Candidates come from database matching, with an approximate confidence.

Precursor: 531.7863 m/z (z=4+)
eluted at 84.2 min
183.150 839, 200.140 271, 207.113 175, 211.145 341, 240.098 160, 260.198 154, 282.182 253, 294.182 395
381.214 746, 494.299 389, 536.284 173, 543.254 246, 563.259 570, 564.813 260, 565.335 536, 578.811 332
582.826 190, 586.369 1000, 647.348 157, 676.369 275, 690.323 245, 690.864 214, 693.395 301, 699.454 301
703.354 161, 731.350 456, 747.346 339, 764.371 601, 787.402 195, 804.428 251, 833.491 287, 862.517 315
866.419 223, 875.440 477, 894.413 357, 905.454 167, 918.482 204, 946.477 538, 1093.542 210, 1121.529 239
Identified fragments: 294.182 (y(2)), 381.214 (y(3)), 494.299 (y(4)), 565.335 (y(5)), 693.395 (y(6)), 543.254 (b(4)), 690.323 (b(5)), 747.346 (b(6)), 875.440 (b(7)), 578.811 (b(10)²⁺), 676.369 (y(6)-NH3), 804.428 (y(7)-NH3), 282.182 (int(PIA))
What it could be: {"EREQFGKPIAFQQAISFK": "99%"}
PTMs: none
Molecular formula: C98H150N26O27
Mass error: -0.1 ppm
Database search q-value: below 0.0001
Species: Fusobacterium nucleatum
Observed mass: 2123.116 Da
Order not fixed by the main ion series: E1-Q4, P8-A10, F11-Q12, F17-K18

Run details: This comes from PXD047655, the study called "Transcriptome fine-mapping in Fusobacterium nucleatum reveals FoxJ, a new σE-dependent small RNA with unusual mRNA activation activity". Organism: Fusobacterium nucleatum subsp. nucleatum ATCC 23726. The protein sample was treated with trypsin for digestion. Fragmentation by HCD; spectra measured on Orbitrap Fusion.